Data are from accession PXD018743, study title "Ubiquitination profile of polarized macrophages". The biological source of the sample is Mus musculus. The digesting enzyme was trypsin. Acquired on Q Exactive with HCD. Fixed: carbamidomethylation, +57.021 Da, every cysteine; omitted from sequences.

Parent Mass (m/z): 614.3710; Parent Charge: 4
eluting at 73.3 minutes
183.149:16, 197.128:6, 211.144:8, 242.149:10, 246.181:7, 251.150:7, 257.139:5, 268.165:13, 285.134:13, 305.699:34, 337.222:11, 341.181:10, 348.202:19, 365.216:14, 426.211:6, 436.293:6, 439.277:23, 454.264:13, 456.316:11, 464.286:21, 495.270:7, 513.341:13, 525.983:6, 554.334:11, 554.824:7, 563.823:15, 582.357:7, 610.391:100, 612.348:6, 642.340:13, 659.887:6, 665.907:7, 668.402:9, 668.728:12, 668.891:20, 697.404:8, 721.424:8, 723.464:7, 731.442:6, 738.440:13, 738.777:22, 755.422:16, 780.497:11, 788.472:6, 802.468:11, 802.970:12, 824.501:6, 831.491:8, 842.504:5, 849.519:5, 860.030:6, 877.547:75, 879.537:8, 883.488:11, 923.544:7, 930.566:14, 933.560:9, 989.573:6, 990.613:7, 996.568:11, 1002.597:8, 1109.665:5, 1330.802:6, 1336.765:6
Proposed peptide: AGLPLHFFIKPDKLPGLPGPLVK (99%)
Modified residues: none; Theoretical neutral mass: 2453.4563 Da; Intensity explained: 69%; Bond coverage: 14 of 22; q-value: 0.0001; Measured neutral mass: 2453.455 Da
Peak annotations: 183.149 internal LP-CO, 211.144 internal LP, 242.149 b3+, 246.181 y2+, 251.150 internal LH, 257.139 internal HF-CO, 268.165 internal GLP, 285.134 internal HF, 305.699 y6++, 341.181 internal KPD, 348.202 internal PLH, 365.216 internal PGLP, 439.277 y9++, 454.264 internal IKPD, 456.316 y4+, 464.286 internal PGPLV, 495.270 internal PLHF, 513.341 y5+, 582.357 y21++++, 610.391 y6+, 642.340 internal PLHFF, 665.907 y13++, 668.402 y18+++, 738.440 y20+++, 738.777 y20+++ M+1, 755.422 internal PLHFFI, 780.497 y8+, 860.030 y16++, 877.547 y9+, 883.488 b8+, 933.560 y17++, 996.568 b9+, 1330.802 y13+